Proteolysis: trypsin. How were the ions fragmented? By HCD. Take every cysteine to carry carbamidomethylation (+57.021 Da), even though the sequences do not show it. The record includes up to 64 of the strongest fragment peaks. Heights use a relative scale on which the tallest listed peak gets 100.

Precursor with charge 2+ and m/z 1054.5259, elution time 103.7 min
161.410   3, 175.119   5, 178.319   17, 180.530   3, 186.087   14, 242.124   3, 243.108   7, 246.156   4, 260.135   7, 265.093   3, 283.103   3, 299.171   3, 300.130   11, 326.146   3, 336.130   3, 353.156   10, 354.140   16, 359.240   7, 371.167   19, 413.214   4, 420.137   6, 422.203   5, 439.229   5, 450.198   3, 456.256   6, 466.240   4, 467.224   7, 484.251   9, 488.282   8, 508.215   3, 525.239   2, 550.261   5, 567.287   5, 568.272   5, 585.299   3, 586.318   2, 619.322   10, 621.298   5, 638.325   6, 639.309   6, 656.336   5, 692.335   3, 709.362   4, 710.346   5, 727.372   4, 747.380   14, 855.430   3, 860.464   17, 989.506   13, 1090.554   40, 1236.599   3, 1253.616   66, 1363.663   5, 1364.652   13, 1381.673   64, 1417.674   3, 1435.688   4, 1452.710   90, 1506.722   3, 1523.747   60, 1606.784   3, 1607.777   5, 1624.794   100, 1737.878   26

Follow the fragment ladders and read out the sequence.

Given a precursor m/z of 1054.5259 and a charge of 2+, the neutral mass equals 2107.037 Da.

In the y series, reading runs from the C-terminus and begins at water plus a proton (19.018):
y1 175.119: +156.101 = R
y2 246.156: +71.037 = A
y3 359.240: +113.084 = L/I
y4 488.282: +129.042 = E
y5 619.322: +131.040 = M
y6 747.380: +128.058 = Q
y7 860.464: +113.084 = L/I
y8 989.506: +129.042 = E
y9 1090.554: +101.048 = T
y10 1253.616: +163.062 = Y
y11 1381.673: +128.057 = Q
y12 1452.710: +71.037 = A
y13 1523.747: +71.037 = A
y14 1624.794: +101.047 = T
y15 1737.878: +113.084 = L/I
End of the y ladder to MH+: 370.17 = a gap that this step does not resolve

The b ions, taken from the N-terminus, build up from a proton (1.007):
b2 186.087: +185.080 = a mass that would fit A + N, or G + Q
b3 243.108: +57.021 = G
b4 371.167: +128.059 = Q
b5 484.251: +113.084 = L/I
b6 585.299: +101.048 = T
b7 656.336: +71.037 = A
b8 727.372: +71.036 = A
b9 855.430: +128.058 = Q

Reading, N- to C-terminus: [gap 185.080]GQLTAAQYTELQMELAR (unresolved stretches are given as masses). L stands for leucine or isoleucine, which have the same mass.

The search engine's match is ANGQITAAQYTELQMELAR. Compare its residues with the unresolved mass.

185.080 = AN (calculated 185.080)
Its calculated mass is 2107.037 Da, and the precursor gives 2107.037.

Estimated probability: 0.98
Assigned peaks: 175.119 is y1 | 246.156 is y2 | 359.240 is y3 | 488.282 is y4 | 619.322 is y5 | 747.380 is y6 | 860.464 is y7 | 989.506 is y8 | 1090.554 is y9 | 1253.616 is y10 | 1381.673 is y11 | 1452.710 is y12 | 1523.747 is y13 | 1624.794 is y14 | 1737.878 is y15 | 186.087 is b2 | 243.108 is b3 | 371.167 is b4 | 484.251 is b5 | 585.299 is b6 | 656.336 is b7 | 727.372 is b8 | 855.430 is b9 | 1236.599 is y10-NH3 | 1363.663 is y11-H2O | 1364.652 is y11-NH3 | 1435.688 is y12-NH3 | 1506.722 is y13-NH3 | 1606.784 is y14-H2O | 1607.777 is y14-NH3 | 353.156 is b4-H2O | 354.140 is b4-NH3 | 466.240 is b5-H2O | 467.224 is b5-NH3 | 567.287 is b6-H2O | 568.272 is b6-NH3 | 638.325 is b7-H2O | 639.309 is b7-NH3 | 709.362 is b8-H2O | 710.346 is b8-NH3 | 456.256 is a5 | 299.171 is internal GQI | 300.130 is internal NGQ | 413.214 is internal NGQI